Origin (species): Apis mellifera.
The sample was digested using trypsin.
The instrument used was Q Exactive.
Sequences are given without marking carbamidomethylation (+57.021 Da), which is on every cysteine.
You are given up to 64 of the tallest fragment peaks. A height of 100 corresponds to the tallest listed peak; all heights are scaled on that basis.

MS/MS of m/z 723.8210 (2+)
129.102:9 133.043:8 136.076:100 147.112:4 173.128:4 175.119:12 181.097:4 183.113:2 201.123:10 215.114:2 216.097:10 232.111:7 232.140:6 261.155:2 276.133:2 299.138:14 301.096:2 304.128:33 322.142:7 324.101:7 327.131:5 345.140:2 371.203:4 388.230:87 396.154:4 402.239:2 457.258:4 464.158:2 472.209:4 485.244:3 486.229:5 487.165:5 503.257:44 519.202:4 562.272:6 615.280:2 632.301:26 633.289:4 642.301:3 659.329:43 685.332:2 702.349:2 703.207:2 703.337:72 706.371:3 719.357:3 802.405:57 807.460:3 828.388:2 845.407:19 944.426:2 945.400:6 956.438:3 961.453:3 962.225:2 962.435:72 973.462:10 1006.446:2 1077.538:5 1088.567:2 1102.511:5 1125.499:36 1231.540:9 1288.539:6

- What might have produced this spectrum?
  SQEEQWPCVQR
Est. probability: 90%

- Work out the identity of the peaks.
  C(cam) immonium 133.043, y1 175.119, b2 216.097, b3-H2O 327.131, b3 345.140, y3 402.239, y4 562.272, y5-NH3 642.301, y5 659.329, y6-NH3 828.388, y6 845.407, y7-NH3 956.438, y7 973.462, y8 1102.511, y9 1231.540

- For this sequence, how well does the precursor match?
  Calculation gives m/z 723.8252, hence an error of -5.7 ppm.